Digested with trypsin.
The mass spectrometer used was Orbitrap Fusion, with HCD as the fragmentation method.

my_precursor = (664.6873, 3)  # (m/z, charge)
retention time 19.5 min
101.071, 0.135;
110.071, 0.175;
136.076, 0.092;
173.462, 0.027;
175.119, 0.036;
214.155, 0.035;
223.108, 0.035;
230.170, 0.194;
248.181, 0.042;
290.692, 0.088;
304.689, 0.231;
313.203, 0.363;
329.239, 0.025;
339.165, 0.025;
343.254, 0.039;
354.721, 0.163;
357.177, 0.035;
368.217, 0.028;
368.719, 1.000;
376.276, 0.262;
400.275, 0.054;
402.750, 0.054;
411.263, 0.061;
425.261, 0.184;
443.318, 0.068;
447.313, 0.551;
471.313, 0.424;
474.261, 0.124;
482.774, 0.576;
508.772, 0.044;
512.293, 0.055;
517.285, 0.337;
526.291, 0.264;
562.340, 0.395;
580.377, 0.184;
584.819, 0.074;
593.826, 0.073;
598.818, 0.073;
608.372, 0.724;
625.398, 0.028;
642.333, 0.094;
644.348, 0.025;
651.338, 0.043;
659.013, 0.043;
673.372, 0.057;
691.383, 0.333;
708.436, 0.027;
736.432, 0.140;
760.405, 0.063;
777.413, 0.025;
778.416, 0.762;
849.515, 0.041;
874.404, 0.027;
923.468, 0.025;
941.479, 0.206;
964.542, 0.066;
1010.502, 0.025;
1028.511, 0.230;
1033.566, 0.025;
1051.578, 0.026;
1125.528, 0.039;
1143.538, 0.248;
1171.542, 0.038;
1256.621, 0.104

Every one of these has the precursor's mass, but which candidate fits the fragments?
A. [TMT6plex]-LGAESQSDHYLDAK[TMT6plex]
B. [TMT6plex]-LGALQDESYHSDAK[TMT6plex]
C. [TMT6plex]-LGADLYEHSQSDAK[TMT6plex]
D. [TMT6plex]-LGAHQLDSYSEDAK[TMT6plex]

Select D ([TMT6plex]-LGAHQLDSYSEDAK[TMT6plex]).

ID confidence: confident, 99%
Fragment annotation: 101.071 = imm(Q), 110.071 = imm(H), 136.076 = imm(Y), 230.170 = cleaved tag, 304.689 = b4++, 343.254 = b1, 357.177 = int QLD, 368.719 = b5++, 376.276 = y1, 400.275 = b2, 425.261 = b6++, 443.318 = a3, 447.313 = y2, 471.313 = b3, 474.261 = b7-NH3++, 482.774 = b7++, 517.285 = b8-H2O++, 526.291 = b8++, 562.340 = y3, 580.377 = a4, 598.818 = b9-H2O++, 608.372 = b4, 642.333 = b10-H2O++, 651.338 = b10++, 659.013 = precursor-NH3+++, 673.372 = y4-H2O, 691.383 = y4, 708.436 = a5, 736.432 = b5, 760.405 = y5-H2O, 778.416 = y5, 849.515 = b6, 923.468 = y6-H2O, 941.479 = y6, 964.542 = b7, 1010.502 = y7-H2O, 1028.511 = y7, 1033.566 = b8-H2O, 1051.578 = b8, 1125.528 = y8-H2O, 1143.538 = y8, 1256.621 = y9